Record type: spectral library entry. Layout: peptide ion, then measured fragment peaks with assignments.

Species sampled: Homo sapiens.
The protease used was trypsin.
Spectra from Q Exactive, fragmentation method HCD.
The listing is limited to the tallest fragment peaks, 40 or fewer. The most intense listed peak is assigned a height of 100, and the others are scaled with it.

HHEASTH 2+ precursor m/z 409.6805
110.07, 100 = Imm-H / 129.10, 2 / 136.08, 7 / 146.06, 3 / 156.08, 54 = y(1) / 163.06, 7
167.09, 2 / 175.12, 4 / 193.10, 3 / 202.11, 4 / 237.09, 2 / 239.12, 4 = y(2)-H2O
247.13, 4 = a(2) / 251.07, 4 / 252.15, 2 / 257.12, 4 = y(2) / 258.10, 11 / 267.11, 6 = HE internal
275.13, 17 = b(2) / 307.14, 3 / 320.14, 3 = HEA-H2O internal / 323.09, 2 / 338.15, 3 = HEA internal / 341.15, 10 = y(6) 2+
344.16, 3 = y(3) / 349.13, 3 / 380.70, 3 / 386.16, 4 = b(3)-H2O / 389.21, 3 / 391.15, 5
402.21, 2 / 415.19, 4 = y(4) / 483.28, 3 / 490.20, 2 / 508.21, 3 / 526.22, 5 = y(5)-H2O
544.24, 8 = y(5) / 627.26, 2 / 645.28, 3 = b(6)-H2O / 681.30, 7 = y(6)
Confidence: secure

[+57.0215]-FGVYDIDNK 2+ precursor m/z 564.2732
101.07, 4 / 102.06, 7 / 110.07, 7 / 120.08, 36 = Imm-F / 129.10, 36 = y(1)-H2O / 130.09, 5 = y(1)-NH3
132.08, 28 / 133.09, 69 / 136.08, 36 = Imm-Y / 143.12, 53 / 147.11, 12 = y(1) / 175.12, 7
177.10, 100 = a(1) / 188.14, 5 / 189.10, 22 / 201.12, 6 = DI-CO internal / 217.10, 22 / 226.12, 8
229.12, 8 = DI internal / 234.12, 10 = a(2) / 235.12, 5 / 242.19, 5 / 244.13, 5 = y(2)-NH3 / 261.16, 22 = y(2)
262.12, 47 = b(2) / 270.18, 4 / 279.10, 6 = YD internal / 288.17, 6 / 329.19, 5 / 361.19, 5 = b(3)
376.18, 12 = y(3) / 435.19, 5 = GVYD internal / 489.27, 10 = y(4) / 586.33, 7 / 604.29, 8 = y(5) / 699.42, 8
767.36, 19 = y(6) / 866.43, 7 = y(7) / 923.45, 12 = y(8) / 1046.60, 4
Confidence: probable

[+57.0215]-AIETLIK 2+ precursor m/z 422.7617
101.07, 81 = a(1) / 102.05, 8 = Imm-E / 120.08, 9 / 129.10, 25 = y(1)-H2O / 130.09, 19 = y(1)-NH3 / 132.08, 10
141.14, 13 / 143.12, 16 / 147.11, 28 = y(1) / 156.08, 42 / 169.13, 56 / 173.13, 6
174.08, 31 / 177.10, 77 / 183.09, 6 / 197.13, 11 / 213.09, 13 / 214.15, 95 = a(2)
215.14, 8 / 229.10, 100 / 231.10, 8 / 231.15, 8 / 232.15, 14 / 242.15, 11 = b(2)
260.15, 7 / 260.20, 24 = y(2) / 276.17, 42 / 277.17, 83 / 305.17, 8 / 326.17, 23 = IET-H2O internal
344.18, 25 = IET internal / 373.28, 8 = y(3) / 406.19, 7 / 457.27, 7 = IETL internal / 472.29, 9 / 474.33, 13 = y(4)
585.36, 13 = y(5)-H2O / 603.37, 57 = y(5) / 672.40, 7 / 716.46, 15 = y(6)
Confidence: probable

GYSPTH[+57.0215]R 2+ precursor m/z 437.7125
110.07, 3 = Imm-H / 112.09, 3 = Imm-R-NH3 / 115.09, 6 / 120.08, 3 / 129.10, 3 / 136.08, 50 = Imm-Y
157.10, 5 = SP-CO internal / 167.09, 9 / 175.12, 12 = y(1) / 185.09, 2 = SP internal / 193.10, 100 = a(2) / 213.10, 2
221.09, 36 = b(2) / 223.11, 2 = YS-CO internal / 226.62, 2 / 235.63, 2 / 251.10, 2 = YS internal / 255.14, 2
284.15, 27 = y(4) 2+ / 290.11, 3 = b(3)-H2O / 308.12, 6 = b(3) / 309.17, 2 / 318.66, 10 = y(5)-H2O 2+ / 327.67, 26 = y(5) 2+
352.17, 2 = y(2)-NH3 / 364.13, 3 / 369.20, 7 = y(2) / 393.19, 1 = PTH[+57.0215] internal / 420.23, 2 / 428.71, 2 = p-H2O 2+
453.22, 2 = y(3)-NH3 / 470.25, 15 = y(3) / 480.22, 4 / 498.23, 2 / 549.29, 2 = y(4)-H2O / 550.28, 4 = y(4)-NH3
567.30, 51 = y(4) / 636.32, 2 = y(5)-H2O / 637.31, 3 = y(5)-NH3 / 654.33, 38 = y(5)
Confidence: probable